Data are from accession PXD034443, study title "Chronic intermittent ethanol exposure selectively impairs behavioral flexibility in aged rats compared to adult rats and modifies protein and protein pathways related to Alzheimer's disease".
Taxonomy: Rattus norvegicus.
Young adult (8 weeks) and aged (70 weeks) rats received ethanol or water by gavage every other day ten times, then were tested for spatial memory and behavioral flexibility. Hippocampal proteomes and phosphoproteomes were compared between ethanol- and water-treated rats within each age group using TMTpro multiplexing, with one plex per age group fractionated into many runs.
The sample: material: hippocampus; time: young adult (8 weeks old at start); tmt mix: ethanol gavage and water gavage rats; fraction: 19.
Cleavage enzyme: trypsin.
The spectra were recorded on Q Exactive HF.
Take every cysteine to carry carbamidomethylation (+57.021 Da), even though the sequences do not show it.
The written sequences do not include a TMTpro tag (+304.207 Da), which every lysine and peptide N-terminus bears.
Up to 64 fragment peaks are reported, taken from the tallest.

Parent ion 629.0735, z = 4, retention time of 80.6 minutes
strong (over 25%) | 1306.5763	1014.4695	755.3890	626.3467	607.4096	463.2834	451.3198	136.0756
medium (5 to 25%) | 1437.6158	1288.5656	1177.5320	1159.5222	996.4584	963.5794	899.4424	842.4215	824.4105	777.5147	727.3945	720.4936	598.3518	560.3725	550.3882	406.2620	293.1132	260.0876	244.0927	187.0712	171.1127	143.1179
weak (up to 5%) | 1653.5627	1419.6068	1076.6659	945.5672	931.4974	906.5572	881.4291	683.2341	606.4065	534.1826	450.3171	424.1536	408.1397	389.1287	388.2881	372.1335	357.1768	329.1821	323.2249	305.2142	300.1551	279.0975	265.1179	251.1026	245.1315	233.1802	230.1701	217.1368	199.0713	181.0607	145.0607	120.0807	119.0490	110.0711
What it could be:
1) TGYESGDYEMLGEGLGVK | firm
Elemental formula: C98[13C]14H175N21[15N]4O37S; Calculated monoisotopic mass: 2512.2653 Da; Mass error: -0.1 ppm; Share of listed intensity explained: 93%; Bond coverage: 17 of 17; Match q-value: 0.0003; Taxon: Rattus norvegicus; Precursor neutral mass: 2512.265 Da
Identified fragments:
| m/z | ion |
|---|---|
| 451.3198 | y1+ |
| 550.3882 | y2+ |
| 607.4096 | y3+ |
| 720.4936 | y4+ |
| 777.5147 | y5+ |
| 906.5572 | y6+ |
| 963.5794 | y7+ |
| 1076.6659 | y8+ |
| 406.2620 | b1+ |
| 463.2834 | b2+ |
| 626.3467 | b3+ |
| 755.3890 | b4+ |
| 842.4215 | b5+ |
| 899.4424 | b6+ |
| 1014.4695 | b7+ |
| 1177.5320 | b8+ |
| 1306.5763 | b9+ |
| 1437.6158 | b10+ |
| 945.5672 | y7-H2O+ |
| 824.4105 | b5-H2O+ |
| 881.4291 | b6-H2O+ |
| 996.4584 | b7-H2O+ |
| 1159.5222 | b8-H2O+ |
| 1288.5656 | b9-H2O+ |
| 1419.6068 | b10-H2O+ |
| 598.3518 | a3+ |
| 727.3945 | a4+ |
| 143.1179 | int. LG-CO |
| 145.0607 | int. SG |
| 171.1127 | int. LG |
| 187.0712 | int. GE |
| 217.1368 | int. ML-CO |
| 244.0927 | int. GEG |
| 245.1315 | int. ML |
| 251.1026 | int. DY-CO |
| 260.0876 | int. SGD |
| 265.1179 | int. YE-CO |
| 279.0975 | int. DY |
| 293.1132 | int. YE |
| 300.1551 | int. LGE |
| 357.1768 | int. LGEG |
| 389.1287 | int. ESGD |
| 408.1397 | int. DYE |
| 424.1536 | int. YEM |
| 136.0756 | imm(Y) |
| 305.2142 | cleaved tag |